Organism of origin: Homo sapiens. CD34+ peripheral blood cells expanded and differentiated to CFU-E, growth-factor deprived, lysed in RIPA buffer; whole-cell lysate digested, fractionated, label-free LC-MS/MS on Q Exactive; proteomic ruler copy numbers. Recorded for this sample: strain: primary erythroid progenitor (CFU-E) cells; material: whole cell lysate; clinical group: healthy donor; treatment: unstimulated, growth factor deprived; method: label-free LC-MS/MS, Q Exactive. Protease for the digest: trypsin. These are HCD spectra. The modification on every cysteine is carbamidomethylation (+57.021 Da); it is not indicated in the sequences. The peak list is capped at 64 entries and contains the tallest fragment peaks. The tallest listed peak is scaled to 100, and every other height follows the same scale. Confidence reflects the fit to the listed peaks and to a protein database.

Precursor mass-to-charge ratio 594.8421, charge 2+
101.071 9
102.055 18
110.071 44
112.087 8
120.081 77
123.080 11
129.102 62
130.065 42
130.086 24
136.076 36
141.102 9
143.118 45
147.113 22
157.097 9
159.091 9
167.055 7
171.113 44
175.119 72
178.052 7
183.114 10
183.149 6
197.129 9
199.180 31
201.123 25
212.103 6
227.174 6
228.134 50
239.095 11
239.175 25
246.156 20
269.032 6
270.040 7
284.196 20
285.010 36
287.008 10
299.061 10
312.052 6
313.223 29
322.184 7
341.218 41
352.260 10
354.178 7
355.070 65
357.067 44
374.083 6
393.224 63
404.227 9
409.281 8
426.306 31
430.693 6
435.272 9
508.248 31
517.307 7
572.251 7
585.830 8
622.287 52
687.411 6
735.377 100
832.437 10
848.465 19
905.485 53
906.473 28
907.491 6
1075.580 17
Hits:
1. LGLGILNN[Deamidated]AFR | 0.99
PTMs: deamidation on N8 | Formula: C54H89N15O15 | Theoretical neutral mass: 1187.6663 Da | Bond coverage: 10 of 10 | Observed mass: 1187.670 Da | Stretches of unproven order: none
Peak annotations: 112.087 is imm(R-NH3), 120.081 is imm(F), 143.118 is a2+, 171.113 is b2+, 175.119 is y1+, 199.180 is int IL-CO, 227.174 is int IL, 228.134 is int LN, 284.196 is b3+, 313.223 is a4+, 322.184 is y2+, 341.218 is b4+, 393.224 is y3+, 508.248 is y4+, 585.830 is precursor-H2O++, 622.287 is y5+, 735.377 is y6+, 848.465 is y7+, 905.485 is y8+, 1075.580 is y10+